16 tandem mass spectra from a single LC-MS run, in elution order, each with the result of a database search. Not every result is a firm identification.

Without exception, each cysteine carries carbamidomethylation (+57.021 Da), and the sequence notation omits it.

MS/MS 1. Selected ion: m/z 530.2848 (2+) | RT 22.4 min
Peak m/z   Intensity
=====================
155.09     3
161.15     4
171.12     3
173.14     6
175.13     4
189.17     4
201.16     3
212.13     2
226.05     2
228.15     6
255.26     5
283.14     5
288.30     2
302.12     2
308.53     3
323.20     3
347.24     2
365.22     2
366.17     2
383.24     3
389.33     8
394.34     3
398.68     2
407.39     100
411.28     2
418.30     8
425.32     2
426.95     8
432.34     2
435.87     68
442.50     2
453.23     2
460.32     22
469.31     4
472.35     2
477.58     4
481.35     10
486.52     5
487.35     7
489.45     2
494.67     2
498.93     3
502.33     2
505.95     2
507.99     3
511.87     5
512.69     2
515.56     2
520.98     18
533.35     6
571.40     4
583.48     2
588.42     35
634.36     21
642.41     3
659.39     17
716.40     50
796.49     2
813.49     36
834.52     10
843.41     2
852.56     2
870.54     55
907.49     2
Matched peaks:
mz,ion
161.15,a2
171.12,b2-H2O
175.13,y1
189.17,b2
228.15,b3-H2O
288.30,y2
389.33,y3
407.39,y8++
426.95,y9-H2O++
435.87,y9++
453.23,b6-H2O
460.32,y4
520.98,precursor-H2O++
588.42,y5
659.39,y6
716.40,y7
813.49,y8
870.54,y9
Match: STGPGAQATIR with an M+1 precursor, probability 99%
Chemical formula: C43H75N15O16

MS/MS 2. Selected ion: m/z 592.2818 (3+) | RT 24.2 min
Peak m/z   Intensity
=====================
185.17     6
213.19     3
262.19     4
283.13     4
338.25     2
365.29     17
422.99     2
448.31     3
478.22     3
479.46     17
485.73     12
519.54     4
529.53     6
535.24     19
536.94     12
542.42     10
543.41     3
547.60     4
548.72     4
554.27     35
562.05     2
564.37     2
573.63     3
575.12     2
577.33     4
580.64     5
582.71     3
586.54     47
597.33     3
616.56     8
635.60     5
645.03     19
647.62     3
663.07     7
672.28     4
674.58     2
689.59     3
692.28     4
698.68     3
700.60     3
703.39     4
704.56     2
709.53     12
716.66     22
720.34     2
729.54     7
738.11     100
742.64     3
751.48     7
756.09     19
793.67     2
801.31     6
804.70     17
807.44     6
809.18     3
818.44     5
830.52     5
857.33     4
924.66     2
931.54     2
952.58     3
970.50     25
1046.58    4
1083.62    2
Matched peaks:
mz,ion
283.13,b3-H2O
365.29,y6++
479.46,y8++
535.24,y14+++
536.94,y9++
554.27,y15+++
586.54,precursor-H2O+++
597.33,y5-H2O
645.03,y11++
703.39,b7
704.56,b7 isotope
709.53,y12++
738.11,y13++
818.44,b8
830.52,y15++
931.54,b9
1046.58,b10
Match: N(deam)GKGETDDIDNLGNRR, probability 95%
Chemical formula: C69H115N25O30

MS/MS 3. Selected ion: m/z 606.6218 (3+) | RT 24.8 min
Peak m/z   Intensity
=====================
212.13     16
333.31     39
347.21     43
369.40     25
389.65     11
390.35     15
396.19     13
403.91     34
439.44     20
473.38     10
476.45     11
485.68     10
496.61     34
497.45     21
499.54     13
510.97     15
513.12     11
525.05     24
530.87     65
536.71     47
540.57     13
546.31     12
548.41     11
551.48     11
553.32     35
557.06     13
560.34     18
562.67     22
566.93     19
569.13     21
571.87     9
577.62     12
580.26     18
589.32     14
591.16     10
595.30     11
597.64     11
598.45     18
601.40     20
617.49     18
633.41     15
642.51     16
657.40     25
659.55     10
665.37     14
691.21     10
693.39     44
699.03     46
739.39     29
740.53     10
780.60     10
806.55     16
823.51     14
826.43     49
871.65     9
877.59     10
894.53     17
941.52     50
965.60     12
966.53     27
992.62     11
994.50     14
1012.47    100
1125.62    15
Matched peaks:
mz,ion
333.31,y3
347.21,b6++
403.91,b7++
439.44,b8++
540.57,b10++
553.32,y5
569.13,b11++
580.26,b5
633.41,b12++
665.37,y6-NH3 or a6
693.39,b6
739.39,y7
740.53,y7 isotope
806.55,b7
826.43,y8
877.59,b8
941.52,y9
992.62,b9
994.50,y10-H2O
1012.47,y10
1125.62,y11
Match: HRN(deam)GNIIADSGEGYASR, probability 80%; or HRNGN(deam)IIADSGEGYASR, probability 15%

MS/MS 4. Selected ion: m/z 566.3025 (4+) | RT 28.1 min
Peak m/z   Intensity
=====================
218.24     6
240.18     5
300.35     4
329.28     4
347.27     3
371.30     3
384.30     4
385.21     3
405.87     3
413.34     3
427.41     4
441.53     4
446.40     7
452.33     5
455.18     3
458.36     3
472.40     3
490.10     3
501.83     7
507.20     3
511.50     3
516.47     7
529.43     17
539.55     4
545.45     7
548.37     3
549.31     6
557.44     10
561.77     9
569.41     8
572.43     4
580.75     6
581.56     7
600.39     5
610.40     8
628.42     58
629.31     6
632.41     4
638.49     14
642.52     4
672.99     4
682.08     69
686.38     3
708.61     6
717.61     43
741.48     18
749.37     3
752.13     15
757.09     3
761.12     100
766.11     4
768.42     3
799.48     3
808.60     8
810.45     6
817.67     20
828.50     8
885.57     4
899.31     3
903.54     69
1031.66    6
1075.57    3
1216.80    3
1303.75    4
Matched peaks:
mz,ion
218.24,y2
347.27,y3
371.30,b7++
446.40,y4
452.33,y9++
458.36,b4
529.43,b5
545.45,y5
561.77,precursor-H2O++++
610.40,b6-H2O
628.42,b6
629.31,b6 isotope
632.41,y6
638.49,y12++
682.08,y13++
717.61,y14++
741.48,b7
752.13,y15-H2O++
761.12,y15++
808.60,y16-H2O++
817.67,y16++
828.50,b8
885.57,y9-H2O
903.54,y9
1031.66,y10
Match: SKLEAVLSASDEKPSSSVVEAK with an M+1 precursor, probability 99%
Chemical formula: C96H165N25O37

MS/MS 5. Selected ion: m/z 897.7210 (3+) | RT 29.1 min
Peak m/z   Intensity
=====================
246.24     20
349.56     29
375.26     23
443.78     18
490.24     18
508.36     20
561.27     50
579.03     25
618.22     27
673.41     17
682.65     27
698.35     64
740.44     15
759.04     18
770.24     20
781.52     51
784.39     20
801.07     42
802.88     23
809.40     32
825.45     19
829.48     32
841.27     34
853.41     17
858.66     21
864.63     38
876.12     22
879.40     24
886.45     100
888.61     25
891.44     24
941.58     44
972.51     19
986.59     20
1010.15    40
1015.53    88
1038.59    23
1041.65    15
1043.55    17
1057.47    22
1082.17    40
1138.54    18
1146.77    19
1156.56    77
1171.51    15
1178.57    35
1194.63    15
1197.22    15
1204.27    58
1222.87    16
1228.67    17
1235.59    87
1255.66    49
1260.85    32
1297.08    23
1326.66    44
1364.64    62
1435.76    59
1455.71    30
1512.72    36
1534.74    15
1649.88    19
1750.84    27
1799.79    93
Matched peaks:
mz,ion
246.24,y2
375.26,y3
443.78,y8++
490.24,y4
508.36,y9++
561.27,y5
579.03,b11++
682.65,y12++
698.35,y6
809.40,b8
825.45,y15++
829.48,y7
864.63,y24+++
876.12,y16++
886.45,y8
891.44,precursor-H2O+++
941.58,y17++
1010.15,y18++
1015.53,y9
1038.59,y19++
1041.65,b10
1082.17,y20++
1138.54,b11-H2O
1146.77,y21++
1156.56,b11
1178.57,y10
1204.27,y22++
1235.59,y11
1255.66,b12
1260.85,y23++
1326.66,b13
1364.64,y12
1435.76,y13
1455.71,b14
1512.72,b15
1534.74,y14
1649.88,y15
1750.84,y16
Match: VAIDESGHMTDVAEGYEGMHADEAR with an M+1 precursor, probability 99%
Chemical formula: C110H168N32O43S2

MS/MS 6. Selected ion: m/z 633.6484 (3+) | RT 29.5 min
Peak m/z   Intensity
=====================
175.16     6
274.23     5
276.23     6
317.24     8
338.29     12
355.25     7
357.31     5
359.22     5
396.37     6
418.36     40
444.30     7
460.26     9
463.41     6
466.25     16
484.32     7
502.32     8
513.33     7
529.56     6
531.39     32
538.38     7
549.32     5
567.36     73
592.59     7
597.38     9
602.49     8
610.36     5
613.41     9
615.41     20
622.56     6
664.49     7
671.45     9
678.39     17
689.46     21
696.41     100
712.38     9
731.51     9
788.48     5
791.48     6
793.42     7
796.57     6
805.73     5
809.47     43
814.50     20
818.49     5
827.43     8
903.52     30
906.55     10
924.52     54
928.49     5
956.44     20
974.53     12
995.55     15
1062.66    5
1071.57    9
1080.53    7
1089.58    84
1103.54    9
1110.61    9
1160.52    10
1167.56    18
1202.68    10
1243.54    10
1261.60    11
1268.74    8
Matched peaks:
mz,ion
175.16,y1
276.23,b2
338.29,y2
355.25,b3-H2O
444.30,b4
466.25,y3
513.33,b5-H2O
531.39,b5
549.32,y4-H2O
567.36,y4
613.41,b6-NH3
678.39,y5-H2O
696.41,y5
731.51,b7
788.48,b8
791.48,y6-H2O
809.47,y6
903.52,b9
906.55,y7-H2O
924.52,y7
974.53,b10
995.55,y8
1071.57,b11-H2O
1089.58,b11
1110.61,y9
1167.56,y10
1202.68,b12
1268.74,y11
Match: KFPASVTGDADLETQYR with an M+1 precursor, probability 99%
Chemical formula: C83H128N22O29

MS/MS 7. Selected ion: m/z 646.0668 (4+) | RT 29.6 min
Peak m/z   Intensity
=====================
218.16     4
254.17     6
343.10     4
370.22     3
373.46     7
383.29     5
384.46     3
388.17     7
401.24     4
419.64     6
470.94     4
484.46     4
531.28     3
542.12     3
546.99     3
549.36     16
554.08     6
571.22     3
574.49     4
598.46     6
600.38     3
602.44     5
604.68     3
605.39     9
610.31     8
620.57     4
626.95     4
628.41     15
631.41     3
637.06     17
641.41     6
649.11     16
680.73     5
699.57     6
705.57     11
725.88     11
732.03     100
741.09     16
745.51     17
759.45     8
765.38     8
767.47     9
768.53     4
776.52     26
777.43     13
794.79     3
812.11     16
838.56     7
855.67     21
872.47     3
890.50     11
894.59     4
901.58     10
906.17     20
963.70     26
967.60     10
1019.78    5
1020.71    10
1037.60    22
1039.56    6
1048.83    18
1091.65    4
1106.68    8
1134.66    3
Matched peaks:
mz,ion
370.22,b4-H2O
388.17,b4
605.39,y5
649.11,y11++
705.57,y12++
732.03,y21+++ or y13-H2O++
741.09,y13++
767.47,y14-H2O++
776.52,y14++
812.11,y15++
855.67,y16++
906.17,y17++
963.70,y18++
1048.83,y20++
Match: GDNTPGLDTSAAALGHERPDVPAYR with an M+1 precursor, probability 99%
Chemical formula: C109H170N34O39

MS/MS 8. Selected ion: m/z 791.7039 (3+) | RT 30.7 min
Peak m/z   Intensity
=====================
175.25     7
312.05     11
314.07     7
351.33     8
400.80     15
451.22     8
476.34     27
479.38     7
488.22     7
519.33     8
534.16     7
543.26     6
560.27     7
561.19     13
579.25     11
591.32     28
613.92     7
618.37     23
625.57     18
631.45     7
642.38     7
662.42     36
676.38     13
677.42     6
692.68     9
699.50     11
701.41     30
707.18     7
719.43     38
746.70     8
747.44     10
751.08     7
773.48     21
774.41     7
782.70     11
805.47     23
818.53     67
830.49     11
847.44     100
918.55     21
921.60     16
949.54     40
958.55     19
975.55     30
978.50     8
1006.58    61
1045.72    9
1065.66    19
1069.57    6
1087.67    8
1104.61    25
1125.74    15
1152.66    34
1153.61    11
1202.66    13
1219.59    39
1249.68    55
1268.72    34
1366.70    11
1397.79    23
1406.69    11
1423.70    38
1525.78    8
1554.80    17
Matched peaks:
mz,ion
175.25,y1
476.34,y4
488.22,y9++
519.33,b5
591.32,y5
618.37,b6
662.42,y6
699.50,b13++
701.41,b7-H2O
719.43,b7
773.48,y7-NH3
774.41,y7-NH3 isotope
818.53,b8
830.49,y8-NH3
847.44,y8
918.55,y17-H2O++
921.60,a9
949.54,b9
958.55,y9-NH3
975.55,y9
1006.58,b10
1087.67,y10-NH3
1104.61,y10
1219.59,y11
1268.72,b12
1366.70,y12
1397.79,b13
1406.69,y13-NH3
1423.70,y13
1525.78,b14
1554.80,y14
Match: RYGAAVTVMGFDEQGQADTAER with an M+1 precursor, probability 99%
Chemical formula: C99H154N30O36S

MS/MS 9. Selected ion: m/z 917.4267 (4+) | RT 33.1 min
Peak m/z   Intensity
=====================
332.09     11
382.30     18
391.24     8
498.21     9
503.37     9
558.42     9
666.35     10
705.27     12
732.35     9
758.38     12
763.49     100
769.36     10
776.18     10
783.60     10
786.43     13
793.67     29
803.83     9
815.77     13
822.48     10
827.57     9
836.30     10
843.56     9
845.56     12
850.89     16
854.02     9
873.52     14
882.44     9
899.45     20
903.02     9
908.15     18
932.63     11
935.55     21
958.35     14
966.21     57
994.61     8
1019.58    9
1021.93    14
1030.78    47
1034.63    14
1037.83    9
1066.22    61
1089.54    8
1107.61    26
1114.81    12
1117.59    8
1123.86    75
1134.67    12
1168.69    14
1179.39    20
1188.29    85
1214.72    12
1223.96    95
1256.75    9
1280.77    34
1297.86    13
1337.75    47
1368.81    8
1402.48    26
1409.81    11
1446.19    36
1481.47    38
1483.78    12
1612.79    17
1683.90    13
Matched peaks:
mz,ion
382.30,b5-H2O or y6++
503.37,y4
558.42,b7
666.35,y5
705.27,b8
758.38,b9-H2O
763.49,y6
793.67,y14++
803.83,b17++
854.02,y23+++
935.55,y8
966.21,y17++
1030.78,y18++
1034.63,y9
1066.22,y19++ or y29+++
1089.54,b12-H2O or y30+++
1107.61,b12
1114.81,y20-H2O++
1123.86,y20++
1188.29,y21++
1214.72,y22-H2O++
1223.96,y22++
1337.75,y24++
1402.48,y25++
1481.47,y27++
1683.90,y15-NH3
Match: DGLGGASFASEDLAEDAETEDRPAVQVGDPYAEKR with an M+1 precursor, probability 98%
Chemical formula: C154H237N43O61

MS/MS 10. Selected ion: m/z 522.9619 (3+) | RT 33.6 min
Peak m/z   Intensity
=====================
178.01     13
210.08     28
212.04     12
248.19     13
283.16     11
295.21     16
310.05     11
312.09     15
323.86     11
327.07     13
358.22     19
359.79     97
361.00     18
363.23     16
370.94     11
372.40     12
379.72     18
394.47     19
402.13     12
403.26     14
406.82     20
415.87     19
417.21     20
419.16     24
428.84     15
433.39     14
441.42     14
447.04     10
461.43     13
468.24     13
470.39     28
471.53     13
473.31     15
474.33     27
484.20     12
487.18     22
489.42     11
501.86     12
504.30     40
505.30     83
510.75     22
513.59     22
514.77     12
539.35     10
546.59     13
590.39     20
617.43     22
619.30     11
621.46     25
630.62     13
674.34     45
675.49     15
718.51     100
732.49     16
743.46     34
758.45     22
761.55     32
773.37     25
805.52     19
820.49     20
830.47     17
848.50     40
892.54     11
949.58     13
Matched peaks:
mz,ion
248.19,y2
359.79,y6++
403.26,y7++
415.87,b8-H2O++
447.04,y8++
470.39,b4
473.31,b9++
474.33,y4
617.43,b5
621.46,y5
674.34,b6
675.49,b6 isotope
718.51,y6
743.46,b7-H2O
761.55,b7
805.52,y7
830.47,b8-H2O
848.50,b8
892.54,y8
949.58,y9
Match: LREAFGSSPFILTK with an M+1 precursor, probability 99%
Chemical formula: C73H116N18O20

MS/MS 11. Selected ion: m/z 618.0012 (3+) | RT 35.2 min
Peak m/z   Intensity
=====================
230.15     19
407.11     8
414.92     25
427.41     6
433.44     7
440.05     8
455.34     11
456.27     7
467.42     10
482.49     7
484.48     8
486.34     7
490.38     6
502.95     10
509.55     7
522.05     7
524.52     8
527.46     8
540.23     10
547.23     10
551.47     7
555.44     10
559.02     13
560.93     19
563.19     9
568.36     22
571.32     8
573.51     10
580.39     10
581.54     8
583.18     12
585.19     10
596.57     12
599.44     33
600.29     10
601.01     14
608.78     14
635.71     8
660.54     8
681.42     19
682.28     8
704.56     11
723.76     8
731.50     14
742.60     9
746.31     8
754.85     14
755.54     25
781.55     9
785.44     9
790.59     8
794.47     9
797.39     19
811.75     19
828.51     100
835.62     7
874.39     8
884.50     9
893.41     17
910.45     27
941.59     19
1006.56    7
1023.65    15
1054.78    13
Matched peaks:
mz,ion
230.15,b2
414.92,y8++
560.93,b10++
596.57,y11++ or b11++
660.54,y6
704.56,y13++
731.50,y7
754.85,y14++
797.39,b7
811.75,y15++
828.51,y8
910.45,b8
941.59,y9
1006.56,b9-NH3
1023.65,b9
1054.78,y10
Match: DNITTDHIIPATADILK with an M+1 precursor, probability 99%
Chemical formula: C81H135N21O28

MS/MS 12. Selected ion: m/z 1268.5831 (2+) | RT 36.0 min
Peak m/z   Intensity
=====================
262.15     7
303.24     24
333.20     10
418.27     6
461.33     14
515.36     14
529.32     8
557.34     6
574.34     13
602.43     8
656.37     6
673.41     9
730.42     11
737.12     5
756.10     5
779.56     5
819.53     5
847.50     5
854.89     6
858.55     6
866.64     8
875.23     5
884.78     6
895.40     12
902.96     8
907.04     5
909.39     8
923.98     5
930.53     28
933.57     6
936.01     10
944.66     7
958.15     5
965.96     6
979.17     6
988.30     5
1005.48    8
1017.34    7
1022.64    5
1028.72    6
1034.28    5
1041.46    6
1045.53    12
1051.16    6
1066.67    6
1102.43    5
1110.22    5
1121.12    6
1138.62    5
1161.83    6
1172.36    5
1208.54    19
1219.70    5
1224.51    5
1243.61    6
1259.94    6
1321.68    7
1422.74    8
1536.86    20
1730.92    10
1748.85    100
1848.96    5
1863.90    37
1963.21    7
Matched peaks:
mz,ion
262.15,b2
303.24,y3
333.20,b3
418.27,y4
461.33,b4
515.36,y5
557.34,b5-NH3
574.34,b5
602.43,y6
673.41,y7 or b6
730.42,y8
930.53,y10
1045.53,y11
1208.54,y12
1321.68,y13
1422.74,y14
1536.86,y15
1730.92,y17-H2O
1748.85,y17
1863.90,y18
Match: NFAQLVDPDNTIYDAEGASPN(deam)GAR, probability 98%
Chemical formula: C108H162N30O41

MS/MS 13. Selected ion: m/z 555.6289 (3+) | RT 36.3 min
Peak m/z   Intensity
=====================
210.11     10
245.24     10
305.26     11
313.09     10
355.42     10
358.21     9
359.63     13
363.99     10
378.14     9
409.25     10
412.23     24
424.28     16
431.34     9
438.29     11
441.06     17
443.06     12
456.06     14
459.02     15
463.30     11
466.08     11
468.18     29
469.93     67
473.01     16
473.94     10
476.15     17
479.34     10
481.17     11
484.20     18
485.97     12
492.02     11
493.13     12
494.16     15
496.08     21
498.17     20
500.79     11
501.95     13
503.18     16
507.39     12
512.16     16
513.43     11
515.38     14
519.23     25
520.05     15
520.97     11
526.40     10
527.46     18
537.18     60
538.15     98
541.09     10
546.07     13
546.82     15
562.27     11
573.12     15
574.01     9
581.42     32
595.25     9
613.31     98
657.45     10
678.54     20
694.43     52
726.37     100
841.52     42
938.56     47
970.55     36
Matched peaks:
mz,ion
305.26,y3
412.23,b7++ or y7-H2O++
468.18,y4
469.93,y8++
485.97,b8++
498.17,b4
526.40,y9++
581.42,y5
595.25,b5-H2O
613.31,b5
694.43,y6
726.37,b6
841.52,y7
938.56,y8
970.55,b8
Match: ERDPDLPFILYTGK with an M+1 precursor, probability 99%
Chemical formula: C77H118N18O23

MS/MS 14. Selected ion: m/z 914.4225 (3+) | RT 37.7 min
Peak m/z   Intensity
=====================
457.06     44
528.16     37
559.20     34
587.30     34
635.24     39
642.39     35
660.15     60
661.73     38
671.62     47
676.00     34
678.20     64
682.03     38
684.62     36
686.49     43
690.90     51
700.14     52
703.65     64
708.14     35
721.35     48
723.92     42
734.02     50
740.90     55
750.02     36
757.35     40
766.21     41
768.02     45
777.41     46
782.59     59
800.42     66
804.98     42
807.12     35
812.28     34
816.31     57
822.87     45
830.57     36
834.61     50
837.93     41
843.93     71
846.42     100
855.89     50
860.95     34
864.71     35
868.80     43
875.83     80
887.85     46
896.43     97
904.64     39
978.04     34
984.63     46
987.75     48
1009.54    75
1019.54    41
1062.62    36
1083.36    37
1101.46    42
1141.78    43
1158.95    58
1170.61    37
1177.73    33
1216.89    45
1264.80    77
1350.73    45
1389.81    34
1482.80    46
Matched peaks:
mz,ion
660.15,y5
846.42,y7
855.89,y14++
1009.54,y8
1101.46,y18++
1158.95,y19++
1264.80,y21++
1482.80,y12
Match: IVPDDEVFDDLTDEKYGEWVAER with an M+1 precursor, probability 55%; or none of these, probability 45%

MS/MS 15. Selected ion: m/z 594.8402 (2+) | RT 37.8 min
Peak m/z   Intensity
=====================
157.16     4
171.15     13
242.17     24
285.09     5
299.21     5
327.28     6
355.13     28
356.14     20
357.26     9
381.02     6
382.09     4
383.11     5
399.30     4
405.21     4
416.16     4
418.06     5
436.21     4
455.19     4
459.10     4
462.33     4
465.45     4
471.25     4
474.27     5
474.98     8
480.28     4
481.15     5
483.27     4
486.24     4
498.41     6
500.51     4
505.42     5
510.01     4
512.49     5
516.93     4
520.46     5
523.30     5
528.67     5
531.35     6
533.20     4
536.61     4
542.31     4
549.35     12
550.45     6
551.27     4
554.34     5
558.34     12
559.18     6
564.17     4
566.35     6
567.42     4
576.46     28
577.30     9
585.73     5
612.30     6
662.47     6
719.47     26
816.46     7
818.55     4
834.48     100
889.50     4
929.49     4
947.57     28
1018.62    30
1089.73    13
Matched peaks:
mz,ion
171.15,b2
242.17,b3
327.28,a4
355.13,b4
474.27,y8++
531.35,y4-H2O
549.35,y4
550.45,y4 isotope
662.47,y5
719.47,y6
816.46,y7-H2O
834.48,y7
947.57,y8
1018.62,y9
1089.73,y10
Match: VAALN(deam)GLNRLF, probability 99%
Chemical formula: C54H89N15O15

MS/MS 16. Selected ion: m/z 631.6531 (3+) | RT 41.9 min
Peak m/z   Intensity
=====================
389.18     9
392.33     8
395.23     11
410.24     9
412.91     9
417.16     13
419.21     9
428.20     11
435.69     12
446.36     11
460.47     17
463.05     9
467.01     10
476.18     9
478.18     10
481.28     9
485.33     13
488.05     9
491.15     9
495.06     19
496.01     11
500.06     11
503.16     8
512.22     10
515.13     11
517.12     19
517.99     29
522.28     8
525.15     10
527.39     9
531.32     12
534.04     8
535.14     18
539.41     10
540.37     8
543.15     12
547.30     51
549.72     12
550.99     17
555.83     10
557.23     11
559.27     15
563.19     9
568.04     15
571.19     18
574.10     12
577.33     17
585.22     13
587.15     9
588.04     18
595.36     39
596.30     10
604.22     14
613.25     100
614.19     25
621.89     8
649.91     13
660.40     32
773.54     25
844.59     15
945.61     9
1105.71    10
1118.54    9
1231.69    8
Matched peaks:
mz,ion
389.18,y3
410.24,b5-H2O
428.20,b5
460.47,y4
485.33,b6
547.30,y5
660.40,y6
773.54,y7
844.59,y8
945.61,y9
1105.71,y10
1118.54,b12
1231.69,b13
Match: DGPSAGIGMCTALISALTR with an M+2 precursor, probability 99%
Chemical formula: C78H135N23O27S2

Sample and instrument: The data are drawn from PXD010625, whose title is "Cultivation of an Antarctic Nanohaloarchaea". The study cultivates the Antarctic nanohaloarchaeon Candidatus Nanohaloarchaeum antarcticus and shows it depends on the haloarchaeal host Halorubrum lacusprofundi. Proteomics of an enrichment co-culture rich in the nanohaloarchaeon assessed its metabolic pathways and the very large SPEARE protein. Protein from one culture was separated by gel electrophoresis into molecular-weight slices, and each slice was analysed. Conditions of this sample: run type: fraction series; organism: Candidatus Nanohaloarchaeum antarcticus with Halorubrum lacusprofundi (enrichment co-culture); material: cells (whole cell protein extract); extract: SDS-PAGE gel slice, in-gel trypsin digest; fraction: gel slice 175-315 kDa. Digestion: trypsin. Mass spectrometer: Orbitrap Fusion Lumos. Fragment tolerance: 0.5 m/z.